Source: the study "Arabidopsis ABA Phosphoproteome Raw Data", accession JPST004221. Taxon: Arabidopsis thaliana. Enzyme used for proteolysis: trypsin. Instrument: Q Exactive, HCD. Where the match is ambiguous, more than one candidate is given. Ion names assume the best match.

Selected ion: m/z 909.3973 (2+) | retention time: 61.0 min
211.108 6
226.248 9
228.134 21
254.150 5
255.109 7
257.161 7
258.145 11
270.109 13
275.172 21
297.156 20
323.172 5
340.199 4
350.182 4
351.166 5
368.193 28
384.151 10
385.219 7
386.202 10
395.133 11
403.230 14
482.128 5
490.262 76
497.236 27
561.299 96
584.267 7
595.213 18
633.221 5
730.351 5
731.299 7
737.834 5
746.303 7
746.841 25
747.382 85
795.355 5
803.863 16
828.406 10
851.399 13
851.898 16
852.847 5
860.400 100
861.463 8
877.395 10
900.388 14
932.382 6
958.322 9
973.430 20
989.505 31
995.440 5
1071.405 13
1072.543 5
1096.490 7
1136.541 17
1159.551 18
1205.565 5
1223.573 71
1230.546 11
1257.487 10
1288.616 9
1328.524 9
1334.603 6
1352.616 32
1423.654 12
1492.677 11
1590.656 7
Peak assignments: 275.17 (y2) | 403.23 (y3) | 490.26 (y4) | 561.30 (y5) | 747.38 (y6) | 989.51 (y8) | 1136.54 (y9) | 1223.57 (y10) | 1352.62 (y11) | 1423.65 (y12) | 1590.66 (y13) | 852.85 (y14^2+) | 228.13 (b2) | 395.13 (b3) | 595.21 (b5) | 958.32 (b8) | 1071.41 (b9) | 1257.49 (b10) | 1328.52 (b11) | 257.16 (y2-H2O) | 258.15 (y2-NH3) | 385.22 (y3-H2O) | 386.20 (y3-NH3) | 730.35 (y6-NH3) | 1072.54 (y9-CH4SO) | 1205.57 (y10-H2O) | 1288.62 (y11-CH4SO) | 1334.60 (y11-H2O) | 1492.68 (y13-H3PO4) | 746.84 (y13-H3PO4^2+) | 803.86 (y14-H3PO4^2+) | 211.11 (b2-NH3) | 297.16 (b3-H3PO4) | 368.19 (b4-H3PO4) | 497.24 (b5-H3PO4) | 584.27 (b6-H3PO4) | 731.30 (b7-H3PO4) | 973.43 (b9-H3PO4) | 1230.55 (b11-H3PO4) | 860.40 (p-H3PO4^2+) | 877.40 (p-CH4SO^2+) | 900.39 (p-H2O^2+) | 482.13 (int. NS[Phospho]AE)
Suggested sequence: INS[Phospho]AESM[Oxidation]ELWASQQK
Conf.: 0.99
Alternative assignments: none
PTMs: phosphorylation on S3 and oxidation on M7
Elemental formula: C73H117N20O30PS
Intensity explained: 85%
Bond coverage: 13 of 14
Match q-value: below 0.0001
From protein: Sucrose-phosphate synthase 1 (SPS1, Q94BT0)
Observed mass: 1816.780 Da
Residues the ladder does not order: Q14-K15